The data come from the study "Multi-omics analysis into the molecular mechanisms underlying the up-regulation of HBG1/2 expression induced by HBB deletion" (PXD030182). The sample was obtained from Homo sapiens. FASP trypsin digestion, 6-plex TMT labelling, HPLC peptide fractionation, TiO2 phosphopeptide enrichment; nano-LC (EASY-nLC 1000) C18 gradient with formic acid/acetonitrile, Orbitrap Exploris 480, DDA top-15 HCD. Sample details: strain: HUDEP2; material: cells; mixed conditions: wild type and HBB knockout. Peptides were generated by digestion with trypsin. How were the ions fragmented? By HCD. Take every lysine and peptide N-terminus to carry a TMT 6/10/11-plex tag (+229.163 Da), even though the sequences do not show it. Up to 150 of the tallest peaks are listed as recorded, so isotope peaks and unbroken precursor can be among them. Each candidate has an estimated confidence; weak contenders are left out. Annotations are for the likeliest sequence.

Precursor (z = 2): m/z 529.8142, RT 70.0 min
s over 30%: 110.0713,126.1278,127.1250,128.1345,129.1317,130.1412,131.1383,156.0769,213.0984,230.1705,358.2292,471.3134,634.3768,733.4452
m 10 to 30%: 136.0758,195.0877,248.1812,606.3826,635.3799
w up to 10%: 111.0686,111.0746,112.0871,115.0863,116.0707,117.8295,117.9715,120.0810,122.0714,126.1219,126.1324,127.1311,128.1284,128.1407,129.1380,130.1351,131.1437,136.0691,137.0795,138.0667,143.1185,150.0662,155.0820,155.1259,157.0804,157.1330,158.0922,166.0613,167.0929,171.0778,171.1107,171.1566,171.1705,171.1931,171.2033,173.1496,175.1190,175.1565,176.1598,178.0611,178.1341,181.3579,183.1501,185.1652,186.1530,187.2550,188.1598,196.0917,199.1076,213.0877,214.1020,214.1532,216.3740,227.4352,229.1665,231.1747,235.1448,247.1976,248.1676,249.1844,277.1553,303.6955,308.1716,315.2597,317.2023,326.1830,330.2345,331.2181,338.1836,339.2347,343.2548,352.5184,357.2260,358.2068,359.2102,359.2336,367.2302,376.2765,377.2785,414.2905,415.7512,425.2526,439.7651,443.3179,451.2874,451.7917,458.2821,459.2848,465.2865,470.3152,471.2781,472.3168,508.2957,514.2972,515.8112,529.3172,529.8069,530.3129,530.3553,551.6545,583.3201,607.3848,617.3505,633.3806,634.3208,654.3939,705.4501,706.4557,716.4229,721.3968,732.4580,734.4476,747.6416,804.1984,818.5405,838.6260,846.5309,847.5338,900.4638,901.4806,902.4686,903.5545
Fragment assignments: 156.0769 is y1 +H; 213.0984 is y2 +G; 326.1830 is y3 +L; 425.2526 is y4 +V; 358.2292 is b1 +Q; 471.3134 is b2 +L; 634.3768 is b3 +Y; 733.4452 is b4 +V; 846.5309 is b5 +L; 903.5545 is b6 +G; 138.0667 is y1-H2O; 195.0877 is y2-H2O; 308.1716 is y3-H2O; 617.3505 is b3-NH3; 716.4229 is b4-NH3; 330.2345 is a1; 443.3179 is a2; 606.3826 is a3; 705.4501 is a4; 818.5405 is a5; 277.1553 is internal LY; 110.0713 is immonium H; 136.0758 is immonium Y; 230.1705 is cleaved tag; 126.1219 is tag reporter; 126.1278 is tag reporter; 126.1324 is tag reporter; 127.1250 is tag reporter; 127.1311 is tag reporter; 128.1284 is tag reporter; 128.1345 is tag reporter; 128.1407 is tag reporter; 129.1317 is tag reporter; 129.1380 is tag reporter; 130.1351 is tag reporter; 130.1412 is tag reporter; 131.1383 is tag reporter; 131.1437 is tag reporter; 111.0746 is immonium H iso1; 137.0795 is immonium Y iso1; 157.0804 is y1 iso1; 196.0917 is y2-H2O iso1; 214.1020 is y2 iso1; 231.1747 is cleaved tag iso1; 359.2336 is b1 iso1; 472.3168 is b2 iso1; 607.3848 is a3 iso1; 635.3799 is b3 iso1; 706.4557 is a4 iso1; 734.4476 is b4 iso1; 847.5338 is b5 iso1
ID: QLYVLGH
Chance of being right: 98%
Formula: C47[13C]4H80N11[15N]O12
Precursor error: +1.4 ppm
Matched intensity: 85%
Source protein: Ubiquitin-like modifier-activating enzyme 1 (UBA1, P22314)
Location: 58-64
Taxon: Homo sapiens
Residues whose order the peaks leave open: none